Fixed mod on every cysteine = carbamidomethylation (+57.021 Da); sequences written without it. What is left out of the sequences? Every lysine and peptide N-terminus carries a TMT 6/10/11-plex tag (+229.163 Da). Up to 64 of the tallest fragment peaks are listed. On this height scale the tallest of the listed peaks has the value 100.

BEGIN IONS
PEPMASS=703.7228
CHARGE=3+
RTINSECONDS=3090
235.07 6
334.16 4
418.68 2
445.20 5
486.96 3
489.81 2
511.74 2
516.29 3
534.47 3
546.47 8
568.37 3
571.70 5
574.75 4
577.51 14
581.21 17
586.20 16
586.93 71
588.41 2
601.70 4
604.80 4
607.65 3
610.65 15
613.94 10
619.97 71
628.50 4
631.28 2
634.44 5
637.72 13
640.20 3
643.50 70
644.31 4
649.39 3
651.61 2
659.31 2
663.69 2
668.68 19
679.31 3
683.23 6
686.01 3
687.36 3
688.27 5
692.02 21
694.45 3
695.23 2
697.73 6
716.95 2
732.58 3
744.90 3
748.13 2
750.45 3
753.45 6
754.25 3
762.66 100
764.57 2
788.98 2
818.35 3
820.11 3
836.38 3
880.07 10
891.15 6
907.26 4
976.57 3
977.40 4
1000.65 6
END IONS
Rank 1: VYWGTATTGKPHVAY - 0.45; alternatively anything else - 0.55
Peak annotations:
586.20 → y5
1000.65 → y7
891.15 → y14^2
836.38 → b5
762.66 → b10^2
586.93 → b12^3
619.97 → b13^3
643.50 → b14^3
613.94 → b13-H2O^3

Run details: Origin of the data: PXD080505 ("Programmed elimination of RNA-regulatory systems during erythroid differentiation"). The study covers Homo sapiens and Mus musculus. The sample: material: sorted blood reticulocytes; method: TMT multiplexed, SPS-MS3 with FAIMS; fraction: BPRP fraction 07. Enzyme used for proteolysis: trypsin. Ions fragmented via CID. Fragment m/z values are accurate only to about 0.5.